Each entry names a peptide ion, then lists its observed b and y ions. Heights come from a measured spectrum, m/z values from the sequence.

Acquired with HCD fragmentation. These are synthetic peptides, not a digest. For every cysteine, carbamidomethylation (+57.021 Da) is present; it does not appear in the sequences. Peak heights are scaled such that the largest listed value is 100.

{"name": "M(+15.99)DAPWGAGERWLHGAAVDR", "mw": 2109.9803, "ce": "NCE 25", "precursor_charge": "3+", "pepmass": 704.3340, "mz": [175.119, 263.070, 334.107, 363.188, 588.310, 590.820, 683.852, 719.371, 725.369, 747.882, 762.346, 840.921, 889.448, 924.966, 968.942, 982.480], "height": [6, 22, 25, 6, 6, 2, 6, 4, 6, 20, 8, 8, 100, 12, 4, 4], "ion": ["y1", "b2", "b3", "y7 2+", "y6", "y10 2+", "y12 2+", "y13 2+", "y7", "y14 2+", "b13 2+", "y15 2+", "y16 2+", "y17 2+", "b18 2+", "y18 2+"]}

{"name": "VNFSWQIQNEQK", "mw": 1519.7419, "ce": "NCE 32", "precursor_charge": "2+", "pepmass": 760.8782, "mz": [147.113, 214.119, 275.171, 361.187, 404.214, 448.219, 518.257, 537.272, 634.298, 646.315, 759.400, 762.357, 875.441, 887.458, 1073.537, 1160.569, 1307.638, 1421.681], "height": [8, 100, 12, 23, 7, 7, 35, 3, 3, 35, 53, 3, 1, 34, 34, 35, 16, 2], "ion": ["y1", "b2", "y2", "b3", "y3", "b4", "y4", "y8 2+", "b5", "y5", "y6", "b6", "b7", "y7", "y8", "y9", "y10", "y11"]}

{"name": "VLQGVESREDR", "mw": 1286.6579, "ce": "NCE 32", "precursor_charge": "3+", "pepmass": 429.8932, "mz": [175.119, 213.160, 290.146, 331.664, 396.186, 419.188, 435.246, 445.720, 474.231, 538.260, 594.802, 662.322, 791.364, 947.454], "height": [61, 13, 8, 24, 10, 5, 1, 4, 77, 100, 62, 2, 3, 2], "ion": ["y1", "b2", "y2", "y5 2+", "y6 2+", "y3", "b8 2+", "y7 2+", "y8 2+", "y9 2+", "y10 2+", "y5", "y6", "y8"]}

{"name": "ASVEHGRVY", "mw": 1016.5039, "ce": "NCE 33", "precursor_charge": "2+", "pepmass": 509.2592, "mz": [159.076, 182.081, 258.145, 281.150, 316.169, 369.188, 380.690, 387.187, 418.722, 430.225, 437.251, 473.741, 494.272, 524.246, 581.268, 631.331, 737.369, 760.374, 836.437, 859.442, 946.474], "height": [14, 6, 5, 4, 46, 18, 21, 4, 9, 31, 4, 45, 64, 6, 1, 100, 3, 79, 2, 26, 7], "ion": ["b2", "y1", "b3", "y2", "y5 2+", "b7 2+", "y6 2+", "b4", "b8 2+", "y7 2+", "y3", "y8 2+", "y4", "b5", "b6", "y5", "b7", "y6", "b8", "y7", "y8"]}

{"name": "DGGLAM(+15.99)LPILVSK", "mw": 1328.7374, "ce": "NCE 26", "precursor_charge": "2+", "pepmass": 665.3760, "mz": [147.113, 173.056, 230.077, 234.145, 333.213, 343.161, 414.198, 446.297, 458.780, 494.299, 550.841, 559.381, 561.234, 579.352, 607.862, 656.434, 674.318, 769.518, 771.371, 884.455, 916.554, 987.591, 997.539, 1096.607, 1100.675, 1157.696, 1183.639], "height": [8, 2, 36, 93, 25, 37, 30, 18, 3, 14, 11, 2, 19, 8, 7, 78, 33, 46, 2, 8, 71, 100, 12, 32, 2, 1, 2], "ion": ["y1", "b2", "b3", "y2", "y3", "b4", "b5", "y4", "y8 2+", "y9 2+", "y10 2+", "y5", "b6", "y11 2+", "y12 2+", "y6", "b7", "y7", "b8", "b9", "y8", "y9", "b10", "b11", "y10", "y11", "b12"]}

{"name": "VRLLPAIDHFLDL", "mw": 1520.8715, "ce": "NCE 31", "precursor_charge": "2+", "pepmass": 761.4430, "mz": [247.129, 256.177, 360.213, 369.261, 439.777, 482.345, 507.281, 508.306, 581.840, 638.382, 644.340, 650.435, 695.896, 759.367, 763.519, 872.451, 878.546, 1015.605, 1040.541, 1153.625, 1162.673, 1266.709], "height": [4, 2, 1, 2, 2, 16, 3, 100, 81, 43, 7, 4, 80, 5, 15, 2, 52, 17, 8, 1, 2, 1], "ion": ["y2", "b2", "y3", "b3", "b8 2+", "b4", "y4", "b9 2+", "b10 2+", "b11 2+", "y5", "b6", "b12 2+", "y6", "b7", "y7", "b8", "b9", "y9", "y10", "b10", "y11"]}

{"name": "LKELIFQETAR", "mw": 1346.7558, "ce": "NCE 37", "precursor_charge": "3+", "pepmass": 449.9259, "mz": [174.106, 175.119, 242.186, 246.156, 347.204, 371.229, 476.246, 484.313, 597.397, 604.305, 744.465, 751.373, 864.457, 977.541], "height": [2, 54, 20, 23, 69, 34, 100, 37, 16, 66, 3, 27, 3, 2], "ion": ["y3 2+", "y1", "b2", "y2", "y3", "b3", "y4", "b4", "b5", "y5", "b6", "y6", "y7", "y8"]}

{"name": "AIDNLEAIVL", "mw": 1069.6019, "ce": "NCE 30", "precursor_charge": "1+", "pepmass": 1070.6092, "mz": [185.128, 231.170, 300.155, 414.198, 527.282, 656.325, 727.362, 840.446, 939.515], "height": [21, 8, 16, 58, 66, 72, 100, 26, 5], "ion": ["b2", "y2", "b3", "b4", "b5", "b6", "b7", "b8", "b9"]}

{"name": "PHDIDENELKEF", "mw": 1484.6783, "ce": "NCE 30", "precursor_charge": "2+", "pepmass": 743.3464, "mz": [166.086, 235.119, 295.129, 350.146, 411.175, 423.224, 463.230, 475.696, 536.308, 578.257, 596.286, 660.807, 694.820, 707.299, 908.436, 950.385, 1023.463, 1063.469, 1136.547, 1191.564, 1251.574], "height": [100, 79, 4, 24, 4, 40, 12, 11, 9, 17, 7, 41, 34, 11, 7, 48, 9, 58, 7, 9, 28], "ion": ["y1", "b2", "y2", "b3", "b7 2+", "y3", "b4", "b8 2+", "y4", "b5", "b10 2+", "b11 2+", "y11 2+", "b6", "y7", "b8", "y8", "b9", "y9", "b10", "y10"]}

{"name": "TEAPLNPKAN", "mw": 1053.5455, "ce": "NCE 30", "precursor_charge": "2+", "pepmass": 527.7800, "mz": [204.098, 231.098, 302.135, 332.193, 377.216, 412.735, 429.246, 543.289, 656.373, 753.425, 824.462], "height": [3, 100, 29, 5, 55, 42, 35, 20, 10, 70, 38], "ion": ["y2", "b2", "b3", "y3", "y7 2+", "y8 2+", "y4", "y5", "y6", "y7", "y8"]}

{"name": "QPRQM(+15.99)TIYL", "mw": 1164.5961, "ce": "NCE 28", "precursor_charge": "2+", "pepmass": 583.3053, "mz": [132.102, 295.165, 329.160, 379.684, 408.249, 436.226, 517.758, 657.314, 758.361, 871.445, 1034.509, 1037.545], "height": [12, 100, 2, 17, 2, 22, 10, 5, 22, 85, 13, 2], "ion": ["y1", "y2", "b5 2+", "b6 2+", "y3", "b7 2+", "b8 2+", "b5", "b6", "b7", "b8", "y8"]}

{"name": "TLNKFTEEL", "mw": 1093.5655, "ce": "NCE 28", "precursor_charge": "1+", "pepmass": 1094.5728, "mz": [215.139, 329.182, 457.277, 604.345, 638.303, 705.393, 766.398, 834.436, 880.441, 963.478], "height": [17, 27, 36, 100, 4, 44, 31, 39, 29, 49], "ion": ["b2", "b3", "b4", "b5", "y5", "b6", "y6", "b7", "y7", "b8"]}

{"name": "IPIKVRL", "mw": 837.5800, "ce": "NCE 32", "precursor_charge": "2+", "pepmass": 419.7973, "mz": [132.102, 211.144, 288.203, 314.729, 354.250, 363.255, 387.271, 515.366, 628.450, 725.503], "height": [1, 13, 2, 3, 1, 100, 9, 59, 43, 37], "ion": ["y1", "b2", "y2", "y5 2+", "b6 2+", "y6 2+", "y3", "y4", "y5", "y6"]}